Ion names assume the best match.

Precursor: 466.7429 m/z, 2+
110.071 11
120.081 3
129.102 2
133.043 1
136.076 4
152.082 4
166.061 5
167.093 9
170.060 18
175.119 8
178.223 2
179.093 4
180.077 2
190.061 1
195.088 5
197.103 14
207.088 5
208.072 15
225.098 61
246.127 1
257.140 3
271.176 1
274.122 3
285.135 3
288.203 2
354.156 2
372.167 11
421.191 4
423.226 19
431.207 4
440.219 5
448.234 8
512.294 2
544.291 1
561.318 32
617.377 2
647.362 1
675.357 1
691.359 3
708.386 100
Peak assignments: y1 175.119 | y2 288.203 | y3 448.234 | y4 561.318 | y5 708.386 | y6²⁺ 423.226 | b2 225.098 | b3 372.167 | y2-NH3 271.176 | y3-NH3 431.207 | y4-NH3 544.291 | y5-NH3 691.359 | b2-H2O 207.088 | b3-H2O 354.156 | a2 197.103 | int. LC[Carbamidomethyl]-CO 246.127 | int. HF-CO 257.140 | int. LC[Carbamidomethyl] 274.122 | int. HF 285.135 | int. FLC[Carbamidomethyl] 421.191 | imm(H) 110.071 | imm(F) 120.081 | imm(C(cam)) 133.043
Match: SHFLC[Carbamidomethyl]LR
Reliability: 0.99
Precursor error: +1.5 ppm
Cleavages seen: 6 of 6
Observed mass: 931.471 Da
Order not fixed by the main ion series: none

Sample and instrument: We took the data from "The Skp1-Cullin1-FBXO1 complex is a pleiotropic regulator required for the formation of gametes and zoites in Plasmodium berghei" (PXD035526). Species sampled: Plasmodium berghei anka. Experimental condition: strain: ANKA; extract: anti-HA co-immunoprecipitation.